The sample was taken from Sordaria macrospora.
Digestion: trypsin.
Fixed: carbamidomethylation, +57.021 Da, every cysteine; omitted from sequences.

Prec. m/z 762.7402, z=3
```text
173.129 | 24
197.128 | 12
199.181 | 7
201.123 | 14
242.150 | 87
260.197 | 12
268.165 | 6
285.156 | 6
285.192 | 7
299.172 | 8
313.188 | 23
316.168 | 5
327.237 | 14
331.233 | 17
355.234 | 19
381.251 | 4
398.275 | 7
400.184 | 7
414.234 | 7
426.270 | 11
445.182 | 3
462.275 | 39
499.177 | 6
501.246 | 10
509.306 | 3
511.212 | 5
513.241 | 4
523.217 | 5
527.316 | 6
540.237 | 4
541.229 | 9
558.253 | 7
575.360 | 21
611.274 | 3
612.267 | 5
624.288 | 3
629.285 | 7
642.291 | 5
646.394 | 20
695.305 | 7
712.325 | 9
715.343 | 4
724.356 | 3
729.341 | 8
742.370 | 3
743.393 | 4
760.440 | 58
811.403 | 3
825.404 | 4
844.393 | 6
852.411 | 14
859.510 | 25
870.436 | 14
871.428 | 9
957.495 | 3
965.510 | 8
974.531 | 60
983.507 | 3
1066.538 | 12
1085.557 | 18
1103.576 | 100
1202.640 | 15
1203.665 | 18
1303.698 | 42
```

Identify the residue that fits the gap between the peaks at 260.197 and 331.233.
The gap amounts to 71.036; the matching residue is alanine (A) at residue mass 71.037.

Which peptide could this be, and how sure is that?
GALIATGDNGITVEDVNAIMAIK 99%

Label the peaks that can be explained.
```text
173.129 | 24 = int TV-CO
197.128 | 12 = n/a
199.181 | 7 = n/a
201.123 | 14 = int TV
242.150 | 87 = b3
260.197 | 12 = y2
268.165 | 6 = n/a
285.156 | 6 = int NGI
285.192 | 7 = n/a
299.172 | 8 = int NAI
313.188 | 23 = n/a
316.168 | 5 = int AIM
327.237 | 14 = a4
331.233 | 17 = y3
355.234 | 19 = b4
381.251 | 4 = n/a
398.275 | 7 = a5
400.184 | 7 = int DNGI
414.234 | 7 = n/a
426.270 | 11 = b5
445.182 | 3 = n/a
462.275 | 39 = y4
499.177 | 6 = n/a
501.246 | 10 = n/a
509.306 | 3 = b6-H2O
511.212 | 5 = n/a
513.241 | 4 = n/a
523.217 | 5 = n/a
527.316 | 6 = b6
540.237 | 4 = n/a
541.229 | 9 = n/a
558.253 | 7 = n/a
575.360 | 21 = y5
611.274 | 3 = n/a
612.267 | 5 = n/a
624.288 | 3 = n/a
629.285 | 7 = n/a
642.291 | 5 = n/a
646.394 | 20 = y6
695.305 | 7 = n/a
712.325 | 9 = n/a
715.343 | 4 = n/a
724.356 | 3 = n/a
729.341 | 8 = n/a
742.370 | 3 = n/a
743.393 | 4 = n/a
760.440 | 58 = y7
811.403 | 3 = n/a
825.404 | 4 = n/a
844.393 | 6 = n/a
852.411 | 14 = b10-H2O
859.510 | 25 = y8
870.436 | 14 = b10
871.428 | 9 = y17-H2O^2+
957.495 | 3 = y9-NH3
965.510 | 8 = b11-H2O
974.531 | 60 = y9
983.507 | 3 = b11
1066.538 | 12 = b12-H2O
1085.557 | 18 = y10-H2O
1103.576 | 100 = y10
1202.640 | 15 = y11
1203.665 | 18 = n/a
1303.698 | 42 = y12
```

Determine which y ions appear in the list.
y2, y3, y4, y5, y6, y7, y8, y9, y10, y11 and y12.

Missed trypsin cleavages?
It has none.

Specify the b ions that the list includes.
b3, b4, b5, b6, b10 and b11.